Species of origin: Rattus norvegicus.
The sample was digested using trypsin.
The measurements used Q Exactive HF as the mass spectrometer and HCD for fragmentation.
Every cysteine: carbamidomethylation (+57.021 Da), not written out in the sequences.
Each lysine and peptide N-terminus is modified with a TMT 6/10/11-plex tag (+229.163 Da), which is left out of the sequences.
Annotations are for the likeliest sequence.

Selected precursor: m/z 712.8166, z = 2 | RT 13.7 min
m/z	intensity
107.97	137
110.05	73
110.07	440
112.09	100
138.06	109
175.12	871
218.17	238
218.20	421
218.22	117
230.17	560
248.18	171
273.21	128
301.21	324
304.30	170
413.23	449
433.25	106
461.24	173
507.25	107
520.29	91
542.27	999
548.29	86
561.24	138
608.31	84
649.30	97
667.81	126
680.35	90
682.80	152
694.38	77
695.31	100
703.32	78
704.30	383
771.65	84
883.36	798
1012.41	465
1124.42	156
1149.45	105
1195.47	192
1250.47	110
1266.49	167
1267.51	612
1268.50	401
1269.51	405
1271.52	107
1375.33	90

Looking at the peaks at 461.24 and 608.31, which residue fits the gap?
The residue matching the gap of 147.07 is phenylalanine (F), residue mass 147.07.

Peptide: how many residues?
Number of residues: 9.

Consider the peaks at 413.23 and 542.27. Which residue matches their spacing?
It works out to 129.04, which fits glutamate (E) (residue mass 129.04).

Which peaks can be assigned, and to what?
175.12: y1 +R
413.23: y3 +HT
542.27: y4 +E
1124.42: y8
301.21: b1 +A
461.24: b2 +C
608.31: b3 +F
883.36: b5 +CD
1012.41: b6 +E
273.21: a1
433.25: a2
704.30: p-17^2
110.07: immonium H
112.09: immonium R-17
230.17: tag ion

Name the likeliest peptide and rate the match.
ACFCDEHTR, probability 99%

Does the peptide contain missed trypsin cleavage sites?
No, none.